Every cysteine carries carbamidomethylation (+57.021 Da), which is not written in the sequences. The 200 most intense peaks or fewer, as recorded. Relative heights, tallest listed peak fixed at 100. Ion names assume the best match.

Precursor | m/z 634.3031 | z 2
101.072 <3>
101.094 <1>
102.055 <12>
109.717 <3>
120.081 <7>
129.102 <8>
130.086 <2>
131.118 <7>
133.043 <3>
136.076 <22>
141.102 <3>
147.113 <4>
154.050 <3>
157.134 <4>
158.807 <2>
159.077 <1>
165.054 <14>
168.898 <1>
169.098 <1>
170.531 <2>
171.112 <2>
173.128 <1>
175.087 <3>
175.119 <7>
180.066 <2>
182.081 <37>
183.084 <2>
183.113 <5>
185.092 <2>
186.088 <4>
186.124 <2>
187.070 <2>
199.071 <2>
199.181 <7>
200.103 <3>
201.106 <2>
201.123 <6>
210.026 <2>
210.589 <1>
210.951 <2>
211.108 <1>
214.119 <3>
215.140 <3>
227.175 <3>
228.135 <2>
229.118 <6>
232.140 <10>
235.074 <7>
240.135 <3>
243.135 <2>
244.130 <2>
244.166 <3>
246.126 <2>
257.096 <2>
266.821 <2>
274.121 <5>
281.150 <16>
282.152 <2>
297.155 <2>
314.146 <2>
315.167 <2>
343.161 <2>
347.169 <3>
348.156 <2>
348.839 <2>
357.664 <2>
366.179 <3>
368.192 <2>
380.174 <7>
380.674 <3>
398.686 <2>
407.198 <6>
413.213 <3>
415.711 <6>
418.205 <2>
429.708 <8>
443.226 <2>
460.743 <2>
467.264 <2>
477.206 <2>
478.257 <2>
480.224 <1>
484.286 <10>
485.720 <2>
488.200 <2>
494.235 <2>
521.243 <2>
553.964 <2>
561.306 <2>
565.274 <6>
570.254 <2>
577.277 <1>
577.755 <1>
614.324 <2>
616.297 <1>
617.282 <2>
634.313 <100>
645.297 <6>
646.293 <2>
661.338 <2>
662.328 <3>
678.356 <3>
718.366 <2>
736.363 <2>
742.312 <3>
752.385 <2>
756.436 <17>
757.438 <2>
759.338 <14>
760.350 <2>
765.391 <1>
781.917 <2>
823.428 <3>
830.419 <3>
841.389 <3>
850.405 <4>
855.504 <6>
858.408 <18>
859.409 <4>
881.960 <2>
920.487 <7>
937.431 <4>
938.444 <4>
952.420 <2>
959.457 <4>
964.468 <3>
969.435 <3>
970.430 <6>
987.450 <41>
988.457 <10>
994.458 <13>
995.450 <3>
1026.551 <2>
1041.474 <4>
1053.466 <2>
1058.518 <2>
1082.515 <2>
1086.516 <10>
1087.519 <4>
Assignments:
101.072  immonium Q
102.055  immonium E
136.076  immonium Y
169.098  b2-NH3
182.081  y1
183.084  y1 isotope
186.124  b2
281.150  y2
282.152  y2 isotope
297.155  b3-H2O
314.146  b5-H2O^2+
315.167  b3
343.161  int. NVE
380.174  b6^2+
380.674  b6^2+ isotope
429.708  b7^2+
443.226  b4
485.720  b8-NH3^2+
494.235  b8^2+
645.297  b5
742.312  b6-NH3
759.338  b6
830.419  a7
841.389  b7-NH3
858.408  b7
859.409  b7 isotope
959.457  a8
969.435  b8-H2O
970.430  b8-NH3
987.450  b8
988.457  b8 isotope
1058.518  a9
1086.516  b9
1087.519  b9 isotope
Call: KGEQW[+15.9949]NVEVY, highly likely
Mods: oxidation on W5
Formula: C57H82N14O19
Theoretical neutral mass: 1266.5881 Da
Matched intensity: 37%
Observed mass: 1266.592 Da
Order taken from the database: K1-G2

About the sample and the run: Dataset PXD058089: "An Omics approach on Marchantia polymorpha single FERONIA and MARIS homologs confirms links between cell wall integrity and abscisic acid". Sample organism: Marchantia polymorpha. The sample: run type: fraction series; material: thallus with rhizoids; pooled conditions: Tak-1, Tak-2, Mpfer-1, Mpmri-1; extract: strong cation exchange fractionation; fraction: SCX fraction 5. Protease used: trypsin. The fragmentation method was HCD, and the measurements were made on Q Exactive Plus.